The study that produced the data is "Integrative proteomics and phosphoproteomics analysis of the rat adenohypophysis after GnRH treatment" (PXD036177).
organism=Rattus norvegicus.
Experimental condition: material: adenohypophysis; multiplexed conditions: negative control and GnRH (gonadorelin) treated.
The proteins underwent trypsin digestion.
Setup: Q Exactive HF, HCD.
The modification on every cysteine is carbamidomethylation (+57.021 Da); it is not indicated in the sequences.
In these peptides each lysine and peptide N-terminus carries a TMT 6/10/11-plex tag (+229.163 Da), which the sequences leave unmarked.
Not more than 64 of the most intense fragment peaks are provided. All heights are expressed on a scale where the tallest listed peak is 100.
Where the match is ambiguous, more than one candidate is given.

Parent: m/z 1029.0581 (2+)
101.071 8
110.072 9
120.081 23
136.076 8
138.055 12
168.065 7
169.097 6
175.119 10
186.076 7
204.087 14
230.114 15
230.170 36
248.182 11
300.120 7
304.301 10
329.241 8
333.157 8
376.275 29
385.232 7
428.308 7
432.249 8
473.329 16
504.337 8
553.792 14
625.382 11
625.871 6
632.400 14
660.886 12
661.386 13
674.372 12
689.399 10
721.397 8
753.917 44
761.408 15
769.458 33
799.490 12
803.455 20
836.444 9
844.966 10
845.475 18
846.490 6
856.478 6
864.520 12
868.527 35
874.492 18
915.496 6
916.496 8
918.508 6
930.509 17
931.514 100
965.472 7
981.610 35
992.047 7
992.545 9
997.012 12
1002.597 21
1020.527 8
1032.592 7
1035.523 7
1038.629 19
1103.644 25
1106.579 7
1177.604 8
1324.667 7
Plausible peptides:
- VVGFHVLGPNAGEVTQGF | 99%
Modifications: only the fixed ones; Error: +3.5 ppm; Explained intensity: 39%; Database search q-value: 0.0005; From protein: Thioredoxin reductase 1, cytoplasmic (Txnrd1, O89049); Protein positions: 435-452; Observed mass: 2056.102 Da; Stretches of unproven order: G3-F4, P9-A11, T15-F18
Fragment assignments: 753.92 is b13++ | 230.17 is whole tag | 981.61 is b7+ | 868.53 is b6+ | 769.46 is b5+ | 120.08 is Imm-F | 803.46 is b14++ | 1038.63 is b8+ | 845.48 is b15-H2O++ iso1 | 632.40 is b4+ | 661.39 is b11++ iso1 | 660.89 is b11++ | 689.40 is b12++ | 844.97 is b15-H2O++ | 110.07 is Imm-H | 329.24 is b1+ | 333.16 is y3-H2O+ | 101.07 is Imm-Q | 428.31 is b2+